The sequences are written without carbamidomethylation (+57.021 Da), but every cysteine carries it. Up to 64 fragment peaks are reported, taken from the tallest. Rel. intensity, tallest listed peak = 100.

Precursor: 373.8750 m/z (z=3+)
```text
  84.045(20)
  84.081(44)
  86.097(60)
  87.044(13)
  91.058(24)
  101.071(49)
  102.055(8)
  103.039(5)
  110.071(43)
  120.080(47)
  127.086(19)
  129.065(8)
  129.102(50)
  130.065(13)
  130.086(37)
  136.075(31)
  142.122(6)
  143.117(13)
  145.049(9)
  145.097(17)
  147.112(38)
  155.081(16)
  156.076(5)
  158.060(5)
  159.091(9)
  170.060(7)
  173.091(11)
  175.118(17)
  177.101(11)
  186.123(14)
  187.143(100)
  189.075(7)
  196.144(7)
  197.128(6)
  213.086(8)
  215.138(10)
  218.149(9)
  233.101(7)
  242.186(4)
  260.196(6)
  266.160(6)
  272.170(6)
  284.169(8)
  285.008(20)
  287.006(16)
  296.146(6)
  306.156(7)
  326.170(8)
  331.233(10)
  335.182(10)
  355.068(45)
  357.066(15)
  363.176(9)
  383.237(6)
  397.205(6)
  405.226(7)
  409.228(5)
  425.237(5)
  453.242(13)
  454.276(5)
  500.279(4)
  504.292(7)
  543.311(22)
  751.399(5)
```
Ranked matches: {"TLGPAHPDLAK": "99%"}
Formula: C50H82N14O15 | Precursor mass error: -4.7 ppm | Explained intensity: 45% | Backbone bonds with an ion: 6 of 10 | From protein: Uncharacterized protein (NITMOv2_4807, A0A0K2GJP3) | Organism: Nitrospira moscoviensis | Observed mass: 1118.603 Da | Stretches of unproven order: T1-L2, G3-P4, A5-H6, P7-D8
Peak labels: 84.08 [immonium K-NH3] | 86.10 [immonium L/I] | 110.07 [immonium H] | 129.10 [y1-H2O] | 130.09 [y1-NH3] | 147.11 [y1] | 187.14 [a2] | 197.13 [b2-H2O] | 215.14 [b2] | 218.15 [y2] | 306.16 [int(PAH)] | 326.17 [int(PDL)] | 331.23 [y3] | 363.18 [int(GPAH)] | 397.21 [int(PDLA)] | 453.24 [y9(2+)] | 543.31 [y5] | 751.40 [y7]

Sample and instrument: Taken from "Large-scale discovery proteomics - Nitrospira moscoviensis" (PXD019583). The biological material was derived from Nitrospira moscoviensis. Conditions of this sample: run type: fraction series; strain: M-1; genome: NZ_CP011801.1; material: cells; medium: NOB mineral salts medium with nitrite; setting: membrane bioreactor, steady state; extract: soluble protein fraction, high pH reversed-phase fractionated; fraction: high pH fraction 3. The proteins were cleaved with trypsin. Instrument | Q Exactive.